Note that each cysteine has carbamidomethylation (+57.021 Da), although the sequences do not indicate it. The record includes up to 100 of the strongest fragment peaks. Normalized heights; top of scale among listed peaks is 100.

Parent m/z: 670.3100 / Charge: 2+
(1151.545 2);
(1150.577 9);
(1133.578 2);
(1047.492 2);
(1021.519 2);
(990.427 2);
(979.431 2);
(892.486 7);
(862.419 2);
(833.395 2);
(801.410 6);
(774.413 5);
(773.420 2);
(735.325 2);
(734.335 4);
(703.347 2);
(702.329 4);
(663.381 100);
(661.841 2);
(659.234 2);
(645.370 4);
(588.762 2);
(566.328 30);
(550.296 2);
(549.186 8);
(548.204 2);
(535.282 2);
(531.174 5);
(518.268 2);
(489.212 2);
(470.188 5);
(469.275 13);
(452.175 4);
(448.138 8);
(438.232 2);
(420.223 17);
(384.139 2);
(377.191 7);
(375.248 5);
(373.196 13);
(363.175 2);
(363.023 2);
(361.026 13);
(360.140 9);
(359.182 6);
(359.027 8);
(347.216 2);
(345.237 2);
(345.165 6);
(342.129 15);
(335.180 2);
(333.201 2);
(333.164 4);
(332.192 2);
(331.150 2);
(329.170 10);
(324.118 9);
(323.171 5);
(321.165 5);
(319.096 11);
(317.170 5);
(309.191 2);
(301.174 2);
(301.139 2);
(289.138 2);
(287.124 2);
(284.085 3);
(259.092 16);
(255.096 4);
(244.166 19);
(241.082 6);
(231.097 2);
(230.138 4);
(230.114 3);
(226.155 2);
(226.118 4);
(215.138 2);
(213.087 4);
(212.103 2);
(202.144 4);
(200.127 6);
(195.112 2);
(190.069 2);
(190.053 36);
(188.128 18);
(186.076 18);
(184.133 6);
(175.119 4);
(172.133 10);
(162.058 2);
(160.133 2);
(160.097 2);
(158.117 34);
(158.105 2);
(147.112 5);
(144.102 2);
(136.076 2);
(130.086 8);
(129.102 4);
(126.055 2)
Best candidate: [+42.0106]-M[+15.9949]EETQPPPQPK, probability 0.99
Mods: acetylation on the N-terminus and oxidation on M1
Molecular formula: C57H90N14O21S
Error: -5.3 ppm
Cleavages seen: 9 of 10
From protein: Protein Hook homolog 1 (HOOK1, Q9UJC3)
Protein positions: 1-11
Order taken from the database: P8-Q9
Peak identities:
y1-H2O: 129.102
y1-NH3: 130.086
y1: 147.112
a1: 162.058
b1: 190.053
PP internal: 195.112
TQ-H2O internal: 212.103
ET-H2O internal: 213.087
QP internal: 226.118
y2-H2O: 226.155
TQ internal: 230.114
ET internal: 231.097
EE-H2O internal: 241.082
y2: 244.166
b2-CH4SO: 255.096
EE internal: 259.092
b2: 319.096
QPP internal: 323.171
y6++: 332.192
EET-H2O internal: 342.129
EET internal: 360.140
b3-CH4SO: 384.139
QPPP internal: 420.223
y8-NH3++: 438.232
b3: 448.138
y4: 469.275
b4-H2O: 531.174
b4: 549.186
y5: 566.328
b5-H2O: 659.234
y6: 663.381
y7-NH3: 774.413
y8: 892.486
y10: 1150.577

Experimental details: Species of origin: Homo sapiens. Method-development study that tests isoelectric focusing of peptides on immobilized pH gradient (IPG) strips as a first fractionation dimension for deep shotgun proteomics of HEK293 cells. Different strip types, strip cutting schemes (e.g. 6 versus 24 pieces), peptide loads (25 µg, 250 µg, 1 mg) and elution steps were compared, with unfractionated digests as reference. Recorded for this sample: run type: fraction series; strain: HEK293; material: cells; dose: 250 µg peptide; fraction: 01. Protease for the digest: trypsin. The peptide ions were fragmented by HCD.